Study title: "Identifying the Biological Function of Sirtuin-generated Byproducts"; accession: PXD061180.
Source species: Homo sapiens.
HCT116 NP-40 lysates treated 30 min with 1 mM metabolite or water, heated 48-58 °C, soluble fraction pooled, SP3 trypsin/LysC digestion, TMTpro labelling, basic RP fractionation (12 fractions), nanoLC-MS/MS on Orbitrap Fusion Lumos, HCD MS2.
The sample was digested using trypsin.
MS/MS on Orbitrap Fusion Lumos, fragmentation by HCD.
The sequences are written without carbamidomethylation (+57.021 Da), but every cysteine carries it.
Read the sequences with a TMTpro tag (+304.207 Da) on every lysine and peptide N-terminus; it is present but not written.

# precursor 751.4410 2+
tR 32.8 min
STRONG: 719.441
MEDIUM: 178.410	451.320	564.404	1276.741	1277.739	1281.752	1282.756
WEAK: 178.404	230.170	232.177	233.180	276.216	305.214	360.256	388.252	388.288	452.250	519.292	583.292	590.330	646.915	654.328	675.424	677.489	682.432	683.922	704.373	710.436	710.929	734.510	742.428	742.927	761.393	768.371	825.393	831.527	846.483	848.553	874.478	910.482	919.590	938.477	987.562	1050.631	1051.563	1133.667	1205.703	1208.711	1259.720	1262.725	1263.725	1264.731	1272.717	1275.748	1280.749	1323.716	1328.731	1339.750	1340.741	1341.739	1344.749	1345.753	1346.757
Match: M(ox)MANGILK, probability 99%
Calculated mass: 1500.8653 Da; Mass error: +1.4 ppm; Share of listed intensity explained: 50%; From protein: Adenosylhomocysteinase (AHCY, P23526); Position in protein: 167-174; Residues the ladder does not order: none
Annotated peaks:
- 305.21: tag ion
- 451.32: y1
- 452.25: b1
- 519.29: b2-CH4SO
- 564.40: y2
- 583.29: b2
- 590.33: b3-CH4SO
- 654.33: b3
- 677.49: y3
- 704.37: b4-CH4SO
- 719.44: p-CH4SO++
- 734.51: y4
- 742.43: p-H2O++
- 742.93: p-NH3++
- 761.39: b5-CH4SO
- 768.37: b4
- 825.39: b5
- 831.53: y5-NH3
- 848.55: y5
- 874.48: b6-CH4SO
- 910.48: a6
- 919.59: y6
- 938.48: b6
- 987.56: b7-CH4SO
- 1050.63: y7
- 1051.56: b7